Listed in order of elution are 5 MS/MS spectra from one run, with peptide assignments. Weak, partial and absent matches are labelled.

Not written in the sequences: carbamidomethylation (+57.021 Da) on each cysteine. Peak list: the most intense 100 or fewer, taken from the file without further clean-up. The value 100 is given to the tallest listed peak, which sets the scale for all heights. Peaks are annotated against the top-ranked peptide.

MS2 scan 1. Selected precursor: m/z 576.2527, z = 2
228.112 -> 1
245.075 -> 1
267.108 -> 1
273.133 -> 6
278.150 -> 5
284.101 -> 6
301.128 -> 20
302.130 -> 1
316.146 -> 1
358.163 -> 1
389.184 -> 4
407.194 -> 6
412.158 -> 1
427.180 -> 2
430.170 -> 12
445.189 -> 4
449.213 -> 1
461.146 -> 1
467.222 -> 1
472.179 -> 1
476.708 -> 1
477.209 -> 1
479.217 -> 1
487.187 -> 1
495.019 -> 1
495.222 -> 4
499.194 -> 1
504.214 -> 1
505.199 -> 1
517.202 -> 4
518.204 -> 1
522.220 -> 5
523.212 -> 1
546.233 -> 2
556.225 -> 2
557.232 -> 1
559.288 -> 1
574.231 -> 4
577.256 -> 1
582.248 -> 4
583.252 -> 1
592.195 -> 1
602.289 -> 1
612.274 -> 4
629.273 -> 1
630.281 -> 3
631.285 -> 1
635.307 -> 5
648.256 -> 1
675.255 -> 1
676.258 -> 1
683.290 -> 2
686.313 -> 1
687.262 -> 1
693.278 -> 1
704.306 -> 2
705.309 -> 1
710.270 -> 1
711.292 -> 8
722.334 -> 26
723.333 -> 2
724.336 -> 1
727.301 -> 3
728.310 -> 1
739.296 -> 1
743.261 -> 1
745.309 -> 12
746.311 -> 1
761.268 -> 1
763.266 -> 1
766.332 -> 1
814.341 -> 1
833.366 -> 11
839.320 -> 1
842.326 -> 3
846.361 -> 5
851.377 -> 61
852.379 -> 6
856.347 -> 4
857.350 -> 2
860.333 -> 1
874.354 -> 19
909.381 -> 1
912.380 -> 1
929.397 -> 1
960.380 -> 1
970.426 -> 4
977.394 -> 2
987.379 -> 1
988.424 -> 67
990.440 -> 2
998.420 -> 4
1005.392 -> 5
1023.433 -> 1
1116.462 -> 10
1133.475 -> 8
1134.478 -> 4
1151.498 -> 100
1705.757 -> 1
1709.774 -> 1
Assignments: {"278.150": "y2 +MK", "407.194": "y3 +E", "522.220": "y4 +D", "635.307": "y5 +I", "722.334": "y6 +S", "851.377": "y7 +E", "301.128": "b2 +YH", "430.170": "b3 +E", "517.202": "b4 +S", "630.281": "b5 +I", "745.309": "b6 +D", "874.354": "b7 +E", "1005.392": "b8 +M", "389.184": "y3-H2O", "504.214": "y4-H2O", "505.199": "y4-NH3", "833.366": "y7-H2O", "970.426": "y8-H2O", "412.158": "b3-H2O", "499.194": "b4-H2O", "612.274": "b5-H2O", "727.301": "b6-H2O", "856.347": "b7-H2O", "987.379": "b8-H2O", "273.133": "a2", "602.289": "a5", "846.361": "a7", "977.394": "a8", "1151.498": "parent", "245.075": "DE internal", "267.108": "HE internal", "316.146": "SID internal", "445.189": "ESID internal", "467.222": "HESI internal", "302.130": "b2 iso1", "518.204": "b4 iso1", "631.285": "b5 iso1", "723.333": "y6 iso1", "724.336": "y6 iso2", "728.310": "b6-H2O iso1", "746.311": "b6 iso1", "852.379": "y7 iso1", "857.350": "b7-H2O iso1"}
Suggested sequence: YHESIDEMK
Reliability: 99%
Could also be: none
Order not shown by the fragments: Y1-H2

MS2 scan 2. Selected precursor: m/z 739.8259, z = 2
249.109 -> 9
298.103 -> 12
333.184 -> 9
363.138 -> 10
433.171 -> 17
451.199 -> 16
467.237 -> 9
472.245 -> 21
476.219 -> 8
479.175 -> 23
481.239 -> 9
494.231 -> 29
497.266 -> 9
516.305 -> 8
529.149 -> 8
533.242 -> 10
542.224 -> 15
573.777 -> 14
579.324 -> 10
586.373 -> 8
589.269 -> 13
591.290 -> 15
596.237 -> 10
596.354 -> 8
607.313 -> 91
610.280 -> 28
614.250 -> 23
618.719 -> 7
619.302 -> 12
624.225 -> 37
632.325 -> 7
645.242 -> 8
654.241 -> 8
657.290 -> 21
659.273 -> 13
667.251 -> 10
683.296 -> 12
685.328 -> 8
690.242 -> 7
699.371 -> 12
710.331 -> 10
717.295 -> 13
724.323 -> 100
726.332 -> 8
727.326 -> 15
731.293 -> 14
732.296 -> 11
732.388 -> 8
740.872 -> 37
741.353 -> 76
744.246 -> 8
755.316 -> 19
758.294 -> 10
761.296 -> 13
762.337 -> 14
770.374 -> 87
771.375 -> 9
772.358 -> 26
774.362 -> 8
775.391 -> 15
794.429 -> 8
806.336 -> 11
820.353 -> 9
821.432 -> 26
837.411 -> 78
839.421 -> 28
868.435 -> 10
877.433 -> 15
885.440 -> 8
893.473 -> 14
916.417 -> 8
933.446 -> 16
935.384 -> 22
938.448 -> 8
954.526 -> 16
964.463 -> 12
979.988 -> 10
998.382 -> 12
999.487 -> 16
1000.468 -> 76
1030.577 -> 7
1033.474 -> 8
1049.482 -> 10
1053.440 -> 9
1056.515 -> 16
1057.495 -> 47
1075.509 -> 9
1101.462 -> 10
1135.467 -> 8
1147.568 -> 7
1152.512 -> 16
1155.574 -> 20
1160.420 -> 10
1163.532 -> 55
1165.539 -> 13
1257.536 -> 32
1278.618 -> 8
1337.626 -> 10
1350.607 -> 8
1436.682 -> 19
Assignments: {"481.239": "y4", "610.280": "y5 +E", "724.323": "y6 +N", "837.411": "y7 +L", "1000.468": "y8 +Y", "1163.532": "y9 +Y", "479.175": "b4", "755.316": "b6 +YL", "1135.467": "b9 +NEH", "298.103": "b3-H2O", "624.225": "b5-H2O", "727.326": "a6", "494.231": "LNEH internal"}
Suggested sequence: EADYYLNEHLPD
Reliability: 99%
Could also be: none
Order not shown by the fragments: E1-D3, L10-D12

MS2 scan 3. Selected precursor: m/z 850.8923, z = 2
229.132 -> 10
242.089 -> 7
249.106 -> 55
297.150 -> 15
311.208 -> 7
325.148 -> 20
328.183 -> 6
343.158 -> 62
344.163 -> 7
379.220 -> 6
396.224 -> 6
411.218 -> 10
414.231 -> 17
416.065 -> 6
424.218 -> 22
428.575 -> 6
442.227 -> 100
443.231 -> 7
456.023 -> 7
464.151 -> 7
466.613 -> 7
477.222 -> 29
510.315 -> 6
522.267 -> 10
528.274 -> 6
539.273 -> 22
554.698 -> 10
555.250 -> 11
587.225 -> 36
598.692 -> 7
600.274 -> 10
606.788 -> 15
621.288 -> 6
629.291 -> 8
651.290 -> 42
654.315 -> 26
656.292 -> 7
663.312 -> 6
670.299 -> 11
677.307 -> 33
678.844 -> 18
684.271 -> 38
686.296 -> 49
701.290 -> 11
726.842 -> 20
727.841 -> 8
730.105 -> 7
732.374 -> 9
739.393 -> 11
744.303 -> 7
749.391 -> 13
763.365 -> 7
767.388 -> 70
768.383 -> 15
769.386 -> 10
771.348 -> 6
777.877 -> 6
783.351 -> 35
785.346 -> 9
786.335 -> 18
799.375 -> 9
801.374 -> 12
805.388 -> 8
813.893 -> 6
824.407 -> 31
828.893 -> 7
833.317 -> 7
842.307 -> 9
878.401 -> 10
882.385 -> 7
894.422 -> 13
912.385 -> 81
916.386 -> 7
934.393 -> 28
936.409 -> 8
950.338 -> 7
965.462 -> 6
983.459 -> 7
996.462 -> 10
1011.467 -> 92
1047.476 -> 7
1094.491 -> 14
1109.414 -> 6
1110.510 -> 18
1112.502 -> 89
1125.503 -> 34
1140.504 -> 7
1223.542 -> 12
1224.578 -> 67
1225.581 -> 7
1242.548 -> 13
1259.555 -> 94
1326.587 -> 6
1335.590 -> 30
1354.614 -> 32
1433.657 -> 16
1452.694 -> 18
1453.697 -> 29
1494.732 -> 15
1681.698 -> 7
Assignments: {"249.106": "y2 +TE", "477.222": "y4 +EV", "934.393": "y9", "1047.476": "y10 +I", "1259.555": "y12 +PD", "343.158": "b3 +EVN", "442.227": "b4 +V", "539.273": "b5 +P", "654.315": "b6 +D", "767.388": "b7 +I", "824.407": "b8 +G", "996.462": "b10 +GD", "1125.503": "b11 +E", "1224.578": "b12 +V", "1452.694": "b14 +EV", "916.386": "y9-H2O", "325.148": "b3-H2O", "424.218": "b4-H2O", "749.391": "b7-H2O", "1335.590": "b13-H2O", "414.231": "a4", "739.393": "a7", "328.183": "VEV internal", "344.163": "b3 iso1", "443.231": "b4 iso1", "1225.581": "b12 iso1", "1453.697": "b14 iso1"}
Suggested sequence: EVNVPDIGGDEVEVTE
Reliability: 99%
Could also be: none
Order not shown by the fragments: E1-N3, G9-D10, E13-V14, T15-E16

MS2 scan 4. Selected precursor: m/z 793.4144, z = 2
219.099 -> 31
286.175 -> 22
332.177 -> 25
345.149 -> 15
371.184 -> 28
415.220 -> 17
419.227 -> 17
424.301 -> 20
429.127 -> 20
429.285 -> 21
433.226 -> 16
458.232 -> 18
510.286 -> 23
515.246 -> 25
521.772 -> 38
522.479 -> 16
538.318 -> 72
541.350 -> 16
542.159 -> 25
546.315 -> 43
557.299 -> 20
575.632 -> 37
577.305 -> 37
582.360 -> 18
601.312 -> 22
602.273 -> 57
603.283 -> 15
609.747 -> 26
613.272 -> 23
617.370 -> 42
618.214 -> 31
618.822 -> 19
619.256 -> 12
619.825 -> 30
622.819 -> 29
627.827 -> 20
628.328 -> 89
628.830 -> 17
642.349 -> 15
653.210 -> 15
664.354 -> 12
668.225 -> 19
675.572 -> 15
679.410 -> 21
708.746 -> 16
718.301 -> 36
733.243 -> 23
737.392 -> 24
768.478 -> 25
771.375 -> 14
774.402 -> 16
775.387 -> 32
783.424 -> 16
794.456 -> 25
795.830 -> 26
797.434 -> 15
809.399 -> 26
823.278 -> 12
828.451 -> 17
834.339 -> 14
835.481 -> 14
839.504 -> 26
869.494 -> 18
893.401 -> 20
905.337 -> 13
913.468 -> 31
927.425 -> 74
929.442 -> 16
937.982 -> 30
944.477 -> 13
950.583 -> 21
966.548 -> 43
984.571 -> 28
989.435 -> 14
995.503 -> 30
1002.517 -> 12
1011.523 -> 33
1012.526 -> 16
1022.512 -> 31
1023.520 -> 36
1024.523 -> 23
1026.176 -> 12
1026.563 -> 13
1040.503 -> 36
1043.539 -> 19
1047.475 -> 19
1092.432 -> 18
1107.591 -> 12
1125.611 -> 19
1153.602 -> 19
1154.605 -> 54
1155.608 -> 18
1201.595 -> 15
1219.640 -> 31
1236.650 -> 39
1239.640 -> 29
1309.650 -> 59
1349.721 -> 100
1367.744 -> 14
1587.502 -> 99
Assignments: {"219.099": "y2 +AE", "332.177": "y3 +L", "433.226": "y4 +T", "546.315": "y5 +I", "984.571": "y9", "458.232": "b4", "515.246": "b5 +G", "602.273": "b6 +S", "927.425": "b9 +PID", "1153.602": "b11 +LI", "1367.744": "b13 +TL", "415.220": "y4-H2O", "869.494": "y8-H2O", "966.548": "y9-H2O", "1022.512": "b10-H2O", "1236.650": "b12-H2O", "1349.721": "b13-H2O", "1125.611": "a11", "286.175": "TLA internal", "1023.520": "b10-H2O iso1", "1024.523": "b10-H2O iso2"}
Suggested sequence: LQESGSPIDLITLAE
Reliability: 99%
Could also be: none
Order not shown by the fragments: L1-S4, P7-D9, A14-E15

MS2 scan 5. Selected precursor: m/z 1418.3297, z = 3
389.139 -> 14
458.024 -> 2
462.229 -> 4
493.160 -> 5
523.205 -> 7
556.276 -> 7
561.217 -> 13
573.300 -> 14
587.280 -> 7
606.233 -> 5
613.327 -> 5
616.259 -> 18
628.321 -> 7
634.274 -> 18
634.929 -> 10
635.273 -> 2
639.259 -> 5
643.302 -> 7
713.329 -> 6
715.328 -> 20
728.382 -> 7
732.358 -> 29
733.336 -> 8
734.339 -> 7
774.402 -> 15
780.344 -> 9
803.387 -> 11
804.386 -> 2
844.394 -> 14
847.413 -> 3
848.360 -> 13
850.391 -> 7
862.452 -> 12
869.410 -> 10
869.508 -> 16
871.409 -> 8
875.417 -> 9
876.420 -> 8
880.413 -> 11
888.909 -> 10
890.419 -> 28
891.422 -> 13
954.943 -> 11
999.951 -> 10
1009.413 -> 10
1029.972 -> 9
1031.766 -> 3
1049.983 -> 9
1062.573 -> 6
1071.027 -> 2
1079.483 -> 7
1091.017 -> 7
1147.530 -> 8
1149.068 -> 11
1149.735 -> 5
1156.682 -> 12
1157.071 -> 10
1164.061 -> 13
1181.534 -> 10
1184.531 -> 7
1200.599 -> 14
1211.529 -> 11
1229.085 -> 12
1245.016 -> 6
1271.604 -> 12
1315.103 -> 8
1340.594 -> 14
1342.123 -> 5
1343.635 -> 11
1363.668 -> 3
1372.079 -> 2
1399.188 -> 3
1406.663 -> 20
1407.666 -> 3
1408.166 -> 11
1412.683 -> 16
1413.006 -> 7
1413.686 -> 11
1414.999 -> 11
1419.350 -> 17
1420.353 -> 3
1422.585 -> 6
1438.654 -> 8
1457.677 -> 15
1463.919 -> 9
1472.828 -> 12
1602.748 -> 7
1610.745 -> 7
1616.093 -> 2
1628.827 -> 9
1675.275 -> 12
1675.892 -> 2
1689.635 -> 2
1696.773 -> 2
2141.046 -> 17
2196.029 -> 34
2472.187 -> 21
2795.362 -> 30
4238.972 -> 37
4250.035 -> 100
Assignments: {"844.394": "y7", "2141.046": "y19", "1071.027": "y19++", "890.419": "b8", "573.300": "b10++ +VR", "1610.745": "b28-NH3++", "891.422": "b8 iso1"}
Suggested sequence: FTQQGQVTVRVRYDEGDMLHFEVEDSGIGIPQDELDK as its M+2 isotope
Reliability: 30%
Could also be: PLEAHWAHMVVHGSLHLLGYDHIEDDEAEEMEALETK as its M+1 isotope (confidence 10%); FTQ(+0.98)QGQVTVRVRYDEGDMLHFEVEDSGIGIPQDELDK as its M+1 isotope (confidence 10%); FTQQGQ(+0.98)VTVRVRYDEGDMLHFEVEDSGIGIPQDELDK as its M+1 isotope (confidence 5%); none of these (confidence 45%)

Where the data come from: Digestion enzyme: trypsin. The mass spectrometer was timsTOF Pro.